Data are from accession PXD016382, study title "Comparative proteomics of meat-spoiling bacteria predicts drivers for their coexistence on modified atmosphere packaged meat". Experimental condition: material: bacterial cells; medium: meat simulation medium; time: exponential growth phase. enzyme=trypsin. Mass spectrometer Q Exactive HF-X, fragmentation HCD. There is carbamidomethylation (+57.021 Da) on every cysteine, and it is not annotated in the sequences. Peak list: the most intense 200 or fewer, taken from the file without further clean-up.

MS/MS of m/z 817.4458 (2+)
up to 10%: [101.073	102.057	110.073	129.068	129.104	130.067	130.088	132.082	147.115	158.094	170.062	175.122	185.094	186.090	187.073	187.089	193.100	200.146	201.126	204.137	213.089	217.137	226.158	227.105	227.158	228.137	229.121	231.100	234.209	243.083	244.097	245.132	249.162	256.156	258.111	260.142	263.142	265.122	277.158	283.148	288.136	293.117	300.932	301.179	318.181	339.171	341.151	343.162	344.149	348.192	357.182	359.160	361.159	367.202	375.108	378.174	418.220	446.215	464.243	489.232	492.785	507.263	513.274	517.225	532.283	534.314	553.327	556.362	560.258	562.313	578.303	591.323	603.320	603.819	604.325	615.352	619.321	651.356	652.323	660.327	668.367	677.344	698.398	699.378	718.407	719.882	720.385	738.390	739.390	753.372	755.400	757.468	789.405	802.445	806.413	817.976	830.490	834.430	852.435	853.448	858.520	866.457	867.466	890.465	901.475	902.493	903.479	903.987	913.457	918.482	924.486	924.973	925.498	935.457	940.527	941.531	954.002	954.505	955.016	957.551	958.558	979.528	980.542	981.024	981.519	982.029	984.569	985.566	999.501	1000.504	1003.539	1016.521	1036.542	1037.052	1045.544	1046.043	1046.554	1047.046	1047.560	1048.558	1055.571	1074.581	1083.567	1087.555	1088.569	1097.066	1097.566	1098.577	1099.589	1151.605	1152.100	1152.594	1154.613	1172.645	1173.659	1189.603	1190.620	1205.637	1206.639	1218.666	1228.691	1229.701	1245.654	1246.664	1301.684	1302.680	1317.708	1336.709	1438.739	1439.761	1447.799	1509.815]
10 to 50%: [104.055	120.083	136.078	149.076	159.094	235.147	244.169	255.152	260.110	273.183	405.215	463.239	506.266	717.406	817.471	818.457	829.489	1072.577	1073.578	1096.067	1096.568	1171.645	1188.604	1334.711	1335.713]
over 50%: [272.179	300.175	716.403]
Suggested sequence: WIYVDQLPLTSNGK (confident, 99%)
Modifications: none | Molecular formula: C76H116N18O22 | Error: +15.8 ppm | Protein's organism: Carnobacterium maltaromaticum | Precursor neutral mass: 1632.877 Da | Order not fixed by the main ion series: P8-L9
Fragment matches: 101.073 (imm(Q)); 129.104 (y1-H2O); 130.088 (y1-NH3); 136.078 (imm(Y)); 147.115 (y1); 159.094 (imm(W)); 204.137 (y2); 235.147 (int YV-CO); 244.097 (int DQ); 249.162 (int IY-CO); 263.142 (int YV); 272.179 (a2); 273.183 (a2+i); 277.158 (int IY); 300.175 (b2); 301.179 (b2+i); 318.181 (y3); 357.182 (int DQL); 378.174 (int YVD); 405.215 (y4); 463.239 (b3); 464.243 (b3+i); 489.232 (y5-NH3); 506.266 (y5); 513.274 (int PLTSN); 534.314 (a4); 562.313 (b4); 677.344 (b5); 698.398 (y7-H2O); 699.378 (y7-NH3); 716.403 (y7); 717.406 (y7+i); 718.407 (y7+2i); 829.489 (y8); 830.490 (y8+i); 918.482 (b7); 940.527 (y9-NH3); 941.531 (y9-NH3+i); 957.551 (y9); 958.558 (y9+i); 1072.577 (y10); 1073.578 (y10+i); 1074.581 (y10+2i); 1154.613 (y11-NH3); 1171.645 (y11); 1172.645 (y11+i); 1334.711 (y12); 1335.713 (y12+i); 1336.709 (y12+2i); 1447.799 (y13)